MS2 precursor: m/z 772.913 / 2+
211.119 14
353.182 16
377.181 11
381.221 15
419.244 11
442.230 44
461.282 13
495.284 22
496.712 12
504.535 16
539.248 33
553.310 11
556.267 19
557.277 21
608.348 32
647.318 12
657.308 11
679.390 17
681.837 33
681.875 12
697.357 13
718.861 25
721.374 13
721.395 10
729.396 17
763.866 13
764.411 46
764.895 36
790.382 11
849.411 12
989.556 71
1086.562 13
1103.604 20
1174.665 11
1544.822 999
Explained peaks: [(1544.822, "precursor"), (989.556, "y9"), (764.411, "precursor-NH3++"), (442.230, "b5"), (539.248, "b6-NH3"), (608.348, "y5"), (495.284, "y9++"), (1103.604, "y10"), (556.267, "b6"), (679.390, "y6"), (729.396, "y14++"), (353.182, "b4-H2O"), (381.221, "y7-NH3++"), (461.282, "y4"), (1086.562, "y10-NH3"), (849.411, "b9-NH3")]
Proposed sequence: SPSVANPNVAFRTGK (prob. 0.90)
Modified residues: none; Theoretical neutral mass: 1543.8107 Da; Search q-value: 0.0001; Protein: Vitamin B12 receptor (CCNA_01826, A0A0H3C7I0); Residues: 356-370; Measured neutral mass: 1543.811 Da; Residues the ladder does not order: P2-A5, P7-V9, R12-K15

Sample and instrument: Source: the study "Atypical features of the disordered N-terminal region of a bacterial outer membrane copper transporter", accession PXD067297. Species: Caulobacter vibrioides NA1000. Sample details: strain: NA1000; medium: PYE. Protease: trypsin. Spectra from timsTOF Pro.